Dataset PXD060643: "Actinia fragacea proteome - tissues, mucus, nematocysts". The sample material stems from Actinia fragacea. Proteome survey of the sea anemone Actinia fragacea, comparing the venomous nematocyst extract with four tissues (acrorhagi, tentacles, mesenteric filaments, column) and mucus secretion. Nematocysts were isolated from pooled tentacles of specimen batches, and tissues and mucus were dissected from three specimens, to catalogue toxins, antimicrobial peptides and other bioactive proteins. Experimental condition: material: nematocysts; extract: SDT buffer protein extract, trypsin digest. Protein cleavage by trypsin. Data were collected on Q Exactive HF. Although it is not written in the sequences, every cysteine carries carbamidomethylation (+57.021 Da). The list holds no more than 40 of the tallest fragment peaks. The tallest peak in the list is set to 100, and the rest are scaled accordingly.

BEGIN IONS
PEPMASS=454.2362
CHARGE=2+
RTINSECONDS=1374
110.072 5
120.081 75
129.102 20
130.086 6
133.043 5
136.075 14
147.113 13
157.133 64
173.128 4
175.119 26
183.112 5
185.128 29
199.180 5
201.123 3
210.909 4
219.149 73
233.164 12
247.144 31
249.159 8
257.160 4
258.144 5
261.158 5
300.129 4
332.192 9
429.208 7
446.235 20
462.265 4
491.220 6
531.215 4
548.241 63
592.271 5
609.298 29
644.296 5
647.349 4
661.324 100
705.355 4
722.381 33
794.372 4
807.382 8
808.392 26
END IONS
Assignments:
120.081	imm F
175.119	y1
219.149	a2
233.164	internal FL-28
247.144	b2
261.158	internal FL
491.220	y4
531.215	y5-17
548.241	y5
644.296	y6-17
661.324	y6
808.392	y7
Call: VFLGNSDR
Assignment confidence: 99%
Modified residues: none | Chemical formula: C39H62N12O13 | Calculated mass: 906.4559 Da | Bonds covered: 5 of 7 | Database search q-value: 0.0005 | Precursor neutral mass: 906.458 Da
Further peaks fit a co-eluting peptide: ALLYNGQK [z=2] - y1 147.113, b2 185.128, y3 332.192, y4 446.235, y5 609.298, y6 722.381